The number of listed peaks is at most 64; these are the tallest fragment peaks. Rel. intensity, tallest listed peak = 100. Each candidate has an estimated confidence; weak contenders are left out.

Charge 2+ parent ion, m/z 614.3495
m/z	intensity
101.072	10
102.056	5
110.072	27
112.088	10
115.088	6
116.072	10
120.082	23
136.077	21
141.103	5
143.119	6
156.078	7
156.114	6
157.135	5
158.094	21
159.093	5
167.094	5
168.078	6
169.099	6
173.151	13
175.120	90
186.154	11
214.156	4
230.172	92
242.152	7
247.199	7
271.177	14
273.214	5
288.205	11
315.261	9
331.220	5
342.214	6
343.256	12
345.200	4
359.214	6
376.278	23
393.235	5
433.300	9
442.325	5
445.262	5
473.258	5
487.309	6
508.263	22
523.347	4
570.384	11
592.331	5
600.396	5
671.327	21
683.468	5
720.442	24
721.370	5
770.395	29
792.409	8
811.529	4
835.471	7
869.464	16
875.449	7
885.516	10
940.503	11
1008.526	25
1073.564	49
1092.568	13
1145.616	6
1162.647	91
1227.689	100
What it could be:
- (+229.16)-YDYVVALR | very high, 99%
Modified residues: a TMT 6/10/11-plex tag on the N-terminus | Monoisotopic mass: 1226.6862 Da | Cleavages seen: 7 of 7 | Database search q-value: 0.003 | Protein: GMP synthase [glutamine-hydrolyzing] (guaA, Q0KA43) | Protein positions: 480-487 | Neutral mass: 1226.684 Da | Residues whose order the peaks leave open: none
Annotated peaks:
  175.120 y1 +R
  288.205 y2 +L
  720.442 y6
  835.471 y7 +D
  393.235 b1 +(+229.16)-Y
  508.263 b2 +D
  671.327 b3 +Y
  770.395 b4 +V
  869.464 b5 +V
  940.503 b6 +A
  158.094 y1-17
  271.177 y2-17
  342.214 y3-17
  112.088 imm R-17
  136.077 imm Y
  230.172 intact tag

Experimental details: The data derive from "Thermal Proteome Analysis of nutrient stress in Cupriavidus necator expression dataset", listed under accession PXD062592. The sample was prepared from Cupriavidus necator H16. Recorded for this sample: strain: H16; material: cells. Proteolytic enzyme: trypsin. The spectra were recorded on Q Exactive. These are deconvoluted peaks, so an ion of higher charge, the precursor included, can appear at its 1+ m/z.